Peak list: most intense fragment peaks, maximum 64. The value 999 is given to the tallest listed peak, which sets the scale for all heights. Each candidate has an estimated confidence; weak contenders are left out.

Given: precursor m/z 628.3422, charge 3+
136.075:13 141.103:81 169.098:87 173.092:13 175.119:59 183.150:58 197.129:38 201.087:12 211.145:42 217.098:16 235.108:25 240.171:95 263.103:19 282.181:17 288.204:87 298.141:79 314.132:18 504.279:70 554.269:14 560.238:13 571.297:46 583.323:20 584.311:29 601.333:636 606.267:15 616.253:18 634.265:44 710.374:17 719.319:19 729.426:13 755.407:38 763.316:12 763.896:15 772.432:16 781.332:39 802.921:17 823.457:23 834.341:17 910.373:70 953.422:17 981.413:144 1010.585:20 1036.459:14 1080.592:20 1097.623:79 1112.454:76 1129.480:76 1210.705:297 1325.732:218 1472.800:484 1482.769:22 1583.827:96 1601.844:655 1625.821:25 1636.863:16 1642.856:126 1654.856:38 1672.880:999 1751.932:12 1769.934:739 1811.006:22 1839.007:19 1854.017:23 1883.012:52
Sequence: LPAEFDLSAVLRPGQNR [99%]
Modifications: none
Elemental formula: C83H135N25O25
Calculated mass: 1882.0061 Da
Mass error: -0.7 ppm
Explained intensity: 69%
Bonds covered: 10 of 16
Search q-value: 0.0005
Residues whose order the peaks leave open: A9-R12, P13-N16
Ion assignments:
* 141.103 = int PA-CO
* 169.098 = int PA
* 173.092 = int AE-CO
* 175.119 = y1
* 183.150 = a2
* 201.087 = int AE
* 211.145 = b2
* 235.108 = int FD-CO
* 263.103 = int FD
* 282.181 = b3
* 298.141 = int PAE
* 554.269 = y5-NH3
* 560.238 = int PAEFD
* 571.297 = y5
* 710.374 = y6-NH3
* 823.457 = y7-NH3
* 1010.585 = y9
* 1080.592 = y10-NH3
* 1097.623 = y10
* 1210.705 = y11
* 1325.732 = y12
* 1472.800 = y13
* 1583.827 = y14-H2O
* 1601.844 = y14
* 1654.856 = y15-H2O
* 1672.880 = y15
* 1751.932 = y16-H2O
* 1769.934 = y16
* 1883.012 = prec

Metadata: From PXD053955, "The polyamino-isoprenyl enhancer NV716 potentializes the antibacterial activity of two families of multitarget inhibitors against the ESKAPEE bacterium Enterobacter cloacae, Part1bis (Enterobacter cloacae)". Sample source (organism): Enterobacter cloacae. Experimental condition: strain: ATCC 23355; material: cell lysate; extract: streptavidin enrichment of click-labelled proteins. The proteins underwent trypsin digestion. Mass spectrometer: Q Exactive Plus. Fragment peaks have been charge-reduced to 1+ wherever their charge could be determined.